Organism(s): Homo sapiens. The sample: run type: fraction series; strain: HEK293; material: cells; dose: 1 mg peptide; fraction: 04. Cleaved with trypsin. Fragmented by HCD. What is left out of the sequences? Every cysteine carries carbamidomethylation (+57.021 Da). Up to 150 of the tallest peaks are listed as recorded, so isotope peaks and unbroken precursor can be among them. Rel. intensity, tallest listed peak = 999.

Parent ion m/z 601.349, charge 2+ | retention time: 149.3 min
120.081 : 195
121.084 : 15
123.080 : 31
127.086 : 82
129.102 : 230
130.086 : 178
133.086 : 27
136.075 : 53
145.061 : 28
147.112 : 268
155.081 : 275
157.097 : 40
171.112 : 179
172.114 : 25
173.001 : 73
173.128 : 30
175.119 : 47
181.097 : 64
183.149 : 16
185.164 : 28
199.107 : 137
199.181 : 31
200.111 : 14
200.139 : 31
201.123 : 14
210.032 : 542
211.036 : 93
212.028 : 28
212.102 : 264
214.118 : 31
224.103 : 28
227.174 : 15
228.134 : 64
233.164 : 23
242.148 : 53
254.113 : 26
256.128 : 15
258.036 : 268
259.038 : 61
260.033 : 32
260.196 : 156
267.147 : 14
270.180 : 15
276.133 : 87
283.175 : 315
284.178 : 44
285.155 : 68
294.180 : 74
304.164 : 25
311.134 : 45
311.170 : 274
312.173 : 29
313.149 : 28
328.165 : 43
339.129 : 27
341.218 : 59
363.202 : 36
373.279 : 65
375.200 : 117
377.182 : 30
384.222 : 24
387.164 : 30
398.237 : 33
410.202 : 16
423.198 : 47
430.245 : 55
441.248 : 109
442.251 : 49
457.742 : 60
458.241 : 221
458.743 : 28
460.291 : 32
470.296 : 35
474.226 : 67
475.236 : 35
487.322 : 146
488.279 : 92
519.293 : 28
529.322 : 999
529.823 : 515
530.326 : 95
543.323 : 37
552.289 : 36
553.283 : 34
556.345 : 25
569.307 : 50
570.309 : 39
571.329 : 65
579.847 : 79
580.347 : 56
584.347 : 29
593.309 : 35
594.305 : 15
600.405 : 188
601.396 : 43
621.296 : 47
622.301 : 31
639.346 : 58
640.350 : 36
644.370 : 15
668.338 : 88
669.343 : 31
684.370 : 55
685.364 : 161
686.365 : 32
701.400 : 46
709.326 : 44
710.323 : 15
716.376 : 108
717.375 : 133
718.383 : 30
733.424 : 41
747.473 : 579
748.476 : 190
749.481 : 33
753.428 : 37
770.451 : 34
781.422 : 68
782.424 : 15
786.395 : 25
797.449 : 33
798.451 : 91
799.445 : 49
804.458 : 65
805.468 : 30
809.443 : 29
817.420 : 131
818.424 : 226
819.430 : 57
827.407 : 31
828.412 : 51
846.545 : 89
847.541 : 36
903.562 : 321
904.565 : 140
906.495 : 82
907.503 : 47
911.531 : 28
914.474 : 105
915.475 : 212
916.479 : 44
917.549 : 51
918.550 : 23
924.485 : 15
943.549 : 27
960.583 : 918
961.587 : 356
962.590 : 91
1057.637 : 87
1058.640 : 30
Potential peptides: {"[Carbamyl]-TPGGVFLNLLK": "99%"}
Share of listed intensity explained: 49%; Bond coverage: 9 of 10; From protein: Phosphorylated adapter RNA export protein (PHAX, Q9H814); Protein's organism: Homo sapiens; Neutral mass: 1200.683 Da; Residues the ladder does not order: F6-L7
Fragment ions:
147.112,y1
260.196,y2
373.279,y3
487.322,y4
747.473,y6
846.545,y7
903.562,y8
960.583,y9
1057.637,y10
529.322,y10++
145.061,b1
129.102,y1-H2O
130.086,y1-NH3
470.296,y4-NH3
943.549,y9-NH3
224.103,b2-H2O
924.485,b9-H2O
214.118,a2
212.102,int(PGG)
304.164,int(GVF)
311.170,int(PGGV)
341.218,int(LNL)
375.200,int(FLN)
458.241,int(PGGVF)
120.081,imm(F)
121.084,imm(F) M+1
312.173,int(PGGV) M+1
529.823,y10++ M+1
530.326,y10++ M+2
748.476,y6 M+1
749.481,y6 M+2
847.541,y7 M+1
904.565,y8 M+1
961.587,y9 M+1
962.590,y9 M+2
1058.640,y10 M+1